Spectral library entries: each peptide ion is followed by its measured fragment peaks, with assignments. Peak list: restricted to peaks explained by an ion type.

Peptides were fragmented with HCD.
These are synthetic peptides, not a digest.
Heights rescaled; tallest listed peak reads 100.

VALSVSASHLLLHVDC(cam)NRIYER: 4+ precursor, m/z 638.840
mz 110.071 abund 60.7 imm. H, mz 136.075 abund 50.0 imm. Y, mz 143.118 abund 55.5 a2+, mz 171.113 abund 57.3 b2+, mz 175.119 abund 53.2 y1+
mz 681.322 abund 55.9 y10++, mz 695.021 abund 95.6 y17+++, mz 728.048 abund 38.3 y18+++, mz 757.057 abund 100.0 y19+++, mz 794.410 abund 65.3 y12++
mz 818.428 abund 44.3 y21+++, mz 850.941 abund 66.4 y13++, mz 919.469 abund 35.7 y14++, mz 962.992 abund 37.5 y15++, mz 1042.026 abund 71.7 y17++
Probability correct: 0.99

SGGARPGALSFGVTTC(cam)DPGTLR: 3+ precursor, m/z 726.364
mz 120.081 abund 28.1 imm. F, mz 175.119 abund 10.1 y1+, mz 429.219 abund 9.3 b5+, mz 510.746 abund 8.7 y9++, mz 520.764 abund 8.2 b12-H2O++
mz 529.772 abund 43.6 b12++, mz 543.324 abund 100.0 y5+, mz 579.306 abund 11.5 b13++, mz 629.833 abund 17.9 b14++, mz 658.352 abund 23.8 y6+
mz 767.422 abund 19.5 b9+, mz 818.382 abund 48.2 y7+, mz 836.435 abund 14.9 b10-H2O+, mz 854.446 abund 26.1 b10+, mz 919.433 abund 48.6 y8+
mz 983.502 abund 28.3 b11-H2O+, mz 1001.515 abund 22.3 b11+, mz 1020.477 abund 67.6 y9+, mz 1058.537 abund 54.0 b12+, mz 1129.611 abund 12.2 a13+
mz 1157.608 abund 30.1 b13+, mz 1176.570 abund 15.4 y11+
Probability correct: 0.99

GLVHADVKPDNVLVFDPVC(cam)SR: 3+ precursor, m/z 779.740
mz 110.071 abund 32.3 imm. H, mz 120.081 abund 37.6 imm. F, mz 133.043 abund 8.7 imm. C(cam), mz 143.118 abund 7.9 a2+, mz 169.133 abund 8.8 int PV-CO
mz 171.113 abund 12.5 b2+, mz 175.119 abund 19.5 y1+, mz 197.128 abund 11.6 int PV, mz 297.156 abund 6.8 b6++, mz 312.156 abund 6.2 int DPV
mz 327.131 abund 9.1 int PDN, mz 407.236 abund 9.5 b4+, mz 593.301 abund 9.6 b6+, mz 618.302 abund 100.0 y5+, mz 692.367 abund 10.7 b7+
mz 733.334 abund 7.8 y6+, mz 880.400 abund 10.4 y7+, mz 979.470 abund 11.6 y8+, mz 1092.556 abund 8.5 y9+
Probability correct: 0.99

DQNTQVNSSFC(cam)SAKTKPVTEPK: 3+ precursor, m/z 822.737
mz 129.102 abund 27.2 y1-H2O+, mz 216.098 abund 27.8 a2+, mz 226.082 abund 16.4 b2-H2O+, mz 226.154 abund 21.2 y2-H2O+, mz 227.066 abund 33.5 b2-NH3+
mz 244.093 abund 88.6 b2+, mz 244.165 abund 100.0 y2+, mz 326.147 abund 13.1 int QNT-H2O, mz 341.109 abund 13.8 b3-NH3+, mz 344.157 abund 14.5 int QNT
mz 355.198 abund 19.6 y3-H2O+, mz 358.136 abund 17.1 b3+, mz 427.218 abund 17.5 int PVTE, mz 441.171 abund 25.4 b4-H2O+, mz 459.180 abund 24.8 b4+
mz 474.258 abund 18.4 y4+, mz 670.378 abund 65.6 y6+, mz 673.362 abund 12.7 y12++, mz 746.897 abund 12.3 y13++, mz 790.411 abund 22.8 y14++
mz 833.932 abund 32.0 y15++, mz 882.441 abund 13.1 y16-NH3++, mz 890.948 abund 93.2 y16++, mz 899.518 abund 25.3 y8+, mz 931.976 abund 13.2 y17-NH3++
mz 940.485 abund 74.8 y17++, mz 996.002 abund 34.7 y18-NH3++, mz 1004.516 abund 23.2 y18++, mz 1027.615 abund 15.9 y9+, mz 1055.029 abund 23.3 y19++
mz 1103.545 abund 19.1 y20-NH3++, mz 1185.680 abund 18.6 y11+
Probability correct: 0.99